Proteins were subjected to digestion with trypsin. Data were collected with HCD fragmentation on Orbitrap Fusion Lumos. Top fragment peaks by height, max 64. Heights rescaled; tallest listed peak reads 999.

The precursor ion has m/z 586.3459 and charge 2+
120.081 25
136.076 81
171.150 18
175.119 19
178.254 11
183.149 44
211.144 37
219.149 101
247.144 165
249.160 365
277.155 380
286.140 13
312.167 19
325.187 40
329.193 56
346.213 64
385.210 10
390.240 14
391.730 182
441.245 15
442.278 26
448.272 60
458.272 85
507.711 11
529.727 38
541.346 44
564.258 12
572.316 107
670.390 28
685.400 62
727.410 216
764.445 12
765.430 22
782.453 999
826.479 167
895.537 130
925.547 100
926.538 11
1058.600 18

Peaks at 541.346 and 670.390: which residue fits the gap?
The residue matching the gap of 129.044 is glutamate (E), residue mass 129.043.

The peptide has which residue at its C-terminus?
Arginine [R].

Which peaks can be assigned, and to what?
175.12 y1+ +R, 329.19 y3+ +PG, 442.28 y4+ +I, 541.35 y5+ +V, 670.39 y6+ +E, 727.41 y7+ +G, 826.48 y8+ +V, 925.55 y9+ +V, 247.14 b2+ +VF, 346.21 b3+ +V, 312.17 y3-NH3+, 219.15 a2+, 286.14 int. VGE, 385.21 int. VVGE, 120.08 immonium F

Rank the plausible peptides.
VFVVGEVIPGR
Certainty: 99%
Another precursor seems to contribute: LYIPLNPVSR/2 at m/z 586.35, with 277.16 b2+, 390.24 b3+, 458.27 y4+, 572.32 y5+, 685.40 y6+, 782.45 y7+, 895.54 y8+, 1058.60 y9+